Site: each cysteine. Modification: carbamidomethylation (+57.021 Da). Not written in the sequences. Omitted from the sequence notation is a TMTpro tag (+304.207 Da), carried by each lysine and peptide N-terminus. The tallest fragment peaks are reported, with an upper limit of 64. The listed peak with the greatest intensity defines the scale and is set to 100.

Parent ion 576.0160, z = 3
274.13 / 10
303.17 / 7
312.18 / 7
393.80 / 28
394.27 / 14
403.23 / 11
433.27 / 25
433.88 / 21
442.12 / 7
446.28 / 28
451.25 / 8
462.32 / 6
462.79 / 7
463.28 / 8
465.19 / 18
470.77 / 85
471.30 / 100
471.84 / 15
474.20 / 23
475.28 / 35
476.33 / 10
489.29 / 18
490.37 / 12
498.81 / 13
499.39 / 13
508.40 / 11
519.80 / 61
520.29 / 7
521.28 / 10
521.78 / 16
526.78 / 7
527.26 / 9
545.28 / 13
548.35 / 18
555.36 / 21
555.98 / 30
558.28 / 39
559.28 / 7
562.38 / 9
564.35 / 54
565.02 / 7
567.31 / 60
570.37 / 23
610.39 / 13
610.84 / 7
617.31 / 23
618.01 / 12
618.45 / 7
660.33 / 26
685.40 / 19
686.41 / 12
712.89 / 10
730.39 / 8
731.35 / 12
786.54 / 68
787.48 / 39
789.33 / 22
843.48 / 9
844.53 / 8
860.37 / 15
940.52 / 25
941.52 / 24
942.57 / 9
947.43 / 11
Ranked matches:
- AVPLTPILQWQR	99%
Error: -0.0 ppm | Intensity explained: 33% | Bonds covered: 8 of 11 | Protein: Siderophore biosynthesis non-ribosomal peptide synthetase modules, Bacillibactin synthetase component F (KY5_0911, A0A291Q2I1) | Organism: Streptomyces formicae
Annotated peaks:
ion	m/z
y2	303.17
b6-H2O²⁺	433.27
b6²⁺	442.12
y7²⁺	470.77
b2	475.28
b2 iso1	476.33
y3	489.29
b7²⁺	498.81
y8²⁺	521.78
b9-H2O²⁺	610.39
y4	617.31
b4	685.40
b10²⁺	712.89
y5	730.39
b5	786.54
b5 iso1	787.48
y6	843.48
y7	940.52

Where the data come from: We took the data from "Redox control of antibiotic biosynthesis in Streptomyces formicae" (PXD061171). Sample source (organism): Streptomyces formicae. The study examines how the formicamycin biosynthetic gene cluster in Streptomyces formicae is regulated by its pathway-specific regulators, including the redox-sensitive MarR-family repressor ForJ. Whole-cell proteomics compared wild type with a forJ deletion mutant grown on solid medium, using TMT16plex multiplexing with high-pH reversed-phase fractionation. The sample: material: whole-cell biomass; medium: SFM agar; time: 5 days growth. The digesting enzyme was trypsin. Recorded with CID fragmentation (instrument: Orbitrap Eclipse). MS2 resolution: low (0.5 m/z tolerance).